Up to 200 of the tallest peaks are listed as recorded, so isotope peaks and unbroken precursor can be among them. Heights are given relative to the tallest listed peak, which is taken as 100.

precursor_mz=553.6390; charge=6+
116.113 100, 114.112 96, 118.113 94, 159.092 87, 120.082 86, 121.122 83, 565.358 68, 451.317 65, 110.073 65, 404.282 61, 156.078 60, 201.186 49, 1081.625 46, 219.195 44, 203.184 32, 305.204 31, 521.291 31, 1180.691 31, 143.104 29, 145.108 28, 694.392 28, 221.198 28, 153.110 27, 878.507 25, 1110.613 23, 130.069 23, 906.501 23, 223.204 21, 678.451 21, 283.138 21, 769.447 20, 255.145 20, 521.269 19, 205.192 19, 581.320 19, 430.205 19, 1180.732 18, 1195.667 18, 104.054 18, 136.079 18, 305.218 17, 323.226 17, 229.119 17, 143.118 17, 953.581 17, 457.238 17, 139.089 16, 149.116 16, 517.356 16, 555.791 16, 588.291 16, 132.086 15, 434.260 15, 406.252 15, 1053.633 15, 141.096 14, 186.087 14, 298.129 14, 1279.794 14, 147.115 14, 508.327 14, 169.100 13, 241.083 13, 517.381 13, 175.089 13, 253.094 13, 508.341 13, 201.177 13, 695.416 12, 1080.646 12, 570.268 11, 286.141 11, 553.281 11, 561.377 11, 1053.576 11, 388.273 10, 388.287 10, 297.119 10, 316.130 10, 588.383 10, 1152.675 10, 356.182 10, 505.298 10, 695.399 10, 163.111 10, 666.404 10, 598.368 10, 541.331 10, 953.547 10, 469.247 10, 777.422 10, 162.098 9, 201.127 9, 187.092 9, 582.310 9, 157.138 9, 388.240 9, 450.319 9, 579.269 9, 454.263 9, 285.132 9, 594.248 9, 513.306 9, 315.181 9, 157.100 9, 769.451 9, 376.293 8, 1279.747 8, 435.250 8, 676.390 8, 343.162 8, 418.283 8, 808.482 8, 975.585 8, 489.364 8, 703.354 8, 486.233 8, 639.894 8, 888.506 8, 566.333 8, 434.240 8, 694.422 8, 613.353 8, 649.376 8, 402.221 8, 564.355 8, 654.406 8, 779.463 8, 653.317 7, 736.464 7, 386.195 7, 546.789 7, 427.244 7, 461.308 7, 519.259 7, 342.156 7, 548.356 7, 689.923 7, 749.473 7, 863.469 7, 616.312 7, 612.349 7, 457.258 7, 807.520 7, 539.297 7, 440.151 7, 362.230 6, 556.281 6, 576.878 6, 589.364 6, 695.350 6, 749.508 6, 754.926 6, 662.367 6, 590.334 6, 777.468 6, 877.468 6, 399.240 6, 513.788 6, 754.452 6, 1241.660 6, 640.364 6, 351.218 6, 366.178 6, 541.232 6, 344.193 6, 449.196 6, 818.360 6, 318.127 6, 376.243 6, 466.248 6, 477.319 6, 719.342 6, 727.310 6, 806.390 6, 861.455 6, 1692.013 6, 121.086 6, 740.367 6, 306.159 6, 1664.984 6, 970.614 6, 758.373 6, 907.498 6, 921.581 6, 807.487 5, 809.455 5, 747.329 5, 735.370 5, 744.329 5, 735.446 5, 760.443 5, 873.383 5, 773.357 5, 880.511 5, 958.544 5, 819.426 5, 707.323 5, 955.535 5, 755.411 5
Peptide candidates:
1. (itraq8)-TDK(itraq8)QVVVEGQEPANFWMALGGK(itraq8)	90%
Elemental formula: C128[13C]21H238N37[15N]3O42S; Theoretical neutral mass: 3315.8054 Da; Matched intensity: 29%; Bond coverage: 14 of 21; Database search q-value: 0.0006; Source protein: Villin-1 (VIL1, A0ABI7YPH3); Organism: Felis catus; Precursor neutral mass: 3315.790 Da; Order not fixed by the main ion series: G9-W16
Peak annotations: y1 (451.32), y2 (508.34), y3 (565.36), y4 (678.45), y5 (749.47), y6 (880.51), b1 (406.25), b2 (521.29), b3 (953.58), b4 (1081.63), b4²⁺ (541.33), b5 (1180.73), b6 (1279.79), b7²⁺ (689.92), b8²⁺ (754.45), PAN internal (283.14), VEG internal (286.14), DK(itraq8)Q internal (676.39), PANFWM internal (747.33), imm. M (104.05), imm. W (159.09), reporter ion (114.11), reporter ion (116.11), reporter ion (118.11), reporter ion (121.12)

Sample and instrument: Sample: Felis catus. Enzymatic digestion was performed using trypsin. MS/MS acquired on TripleTOF 5600.